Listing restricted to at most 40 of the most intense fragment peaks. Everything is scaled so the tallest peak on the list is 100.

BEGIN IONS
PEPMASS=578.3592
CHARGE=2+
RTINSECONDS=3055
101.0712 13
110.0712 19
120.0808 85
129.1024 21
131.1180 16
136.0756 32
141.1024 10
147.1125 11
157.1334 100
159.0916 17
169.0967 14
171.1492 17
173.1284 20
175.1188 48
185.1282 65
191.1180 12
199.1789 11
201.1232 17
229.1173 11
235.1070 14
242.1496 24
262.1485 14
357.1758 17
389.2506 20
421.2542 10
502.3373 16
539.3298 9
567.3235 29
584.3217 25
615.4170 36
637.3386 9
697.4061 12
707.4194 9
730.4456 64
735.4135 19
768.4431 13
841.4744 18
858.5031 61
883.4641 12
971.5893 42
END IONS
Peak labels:
m/z 101.0712: imm. Q
m/z 157.1334: a2+
m/z 175.1188: y1+
m/z 185.1282: b2+
m/z 201.1232: internal DL-CO
m/z 229.1173: internal DL
m/z 242.1496: internal IQ
m/z 357.1758: internal IQD
m/z 389.2506: y3+
m/z 502.3373: y4+
m/z 615.4170: y5+
m/z 730.4456: y6+
m/z 841.4744: y7-NH3+
m/z 858.5031: y7+
m/z 971.5893: y8+
Sequence: AIIQDLLTIR (prob. 99%)
Elemental formula: C52H94N14O15; Monoisotopic mass: 1154.7023 Da; Error: +1.3 ppm; Share of listed intensity explained: 54%; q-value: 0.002; Measured neutral mass: 1154.704 Da

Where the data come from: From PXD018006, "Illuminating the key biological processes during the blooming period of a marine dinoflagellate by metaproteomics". The sample was prepared from Prorocentrum donghaiense. Protease for the digest: trypsin. Data were collected with HCD fragmentation on Q Exactive HF.